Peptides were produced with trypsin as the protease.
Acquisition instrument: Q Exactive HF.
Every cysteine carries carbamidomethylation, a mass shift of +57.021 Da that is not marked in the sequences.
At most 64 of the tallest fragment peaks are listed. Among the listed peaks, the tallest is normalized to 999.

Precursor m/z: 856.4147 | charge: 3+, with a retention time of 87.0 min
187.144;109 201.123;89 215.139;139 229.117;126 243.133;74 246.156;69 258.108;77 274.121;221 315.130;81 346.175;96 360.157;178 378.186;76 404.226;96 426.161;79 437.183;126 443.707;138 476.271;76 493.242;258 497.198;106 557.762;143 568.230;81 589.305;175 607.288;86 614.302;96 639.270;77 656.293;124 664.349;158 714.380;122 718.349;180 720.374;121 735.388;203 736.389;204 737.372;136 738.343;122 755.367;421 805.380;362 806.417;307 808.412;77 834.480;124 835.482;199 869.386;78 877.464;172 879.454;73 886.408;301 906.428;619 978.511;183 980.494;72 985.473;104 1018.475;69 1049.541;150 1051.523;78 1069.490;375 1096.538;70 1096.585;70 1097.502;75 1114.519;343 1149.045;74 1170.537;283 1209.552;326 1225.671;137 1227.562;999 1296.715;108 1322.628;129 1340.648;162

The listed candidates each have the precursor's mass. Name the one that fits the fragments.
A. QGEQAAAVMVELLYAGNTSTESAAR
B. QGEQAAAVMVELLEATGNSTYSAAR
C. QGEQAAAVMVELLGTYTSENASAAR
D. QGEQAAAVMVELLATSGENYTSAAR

C; QGEQAAAVMVELLGTYTSENASAAR. Counting the matched b and y ions gives 10 for A, 11 for B, 16 for C and 10 for D.

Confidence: firm, 99%
Ion assignments: {"201.123": "int(VE-CO)", "215.139": "int(EL-CO)", "229.117": "int(VE)", "243.133": "int(EL)", "246.156": "y2", "258.108": "int(EQ)", "315.130": "b3", "360.157": "int(MVE)", "404.226": "y4", "426.161": "b4-NH3", "497.198": "b5-NH3", "589.305": "y6", "639.270": "b7-NH3", "656.293": "b7", "718.349": "y7", "738.343": "b8-NH3", "755.367": "b8", "805.380": "y8", "869.386": "b9-NH3", "886.408": "b9", "906.428": "y9", "985.473": "b10", "1069.490": "y10", "1097.502": "b11-NH3", "1114.519": "b11", "1170.537": "y11", "1209.552": "y12-H2O", "1227.562": "y12", "1322.628": "y13-H2O", "1340.648": "y13"}
Another precursor seems to contribute: LCYVALDFEQEM[Oxidation]ATAAASTSLEK, charge 3, m/z 855.41; its peaks: b2 274.121, b3 437.183, y4 476.271, b5 607.288, y6 664.349, b6 720.374, y7 735.388, y9 877.464, y10 978.511, y11 1049.541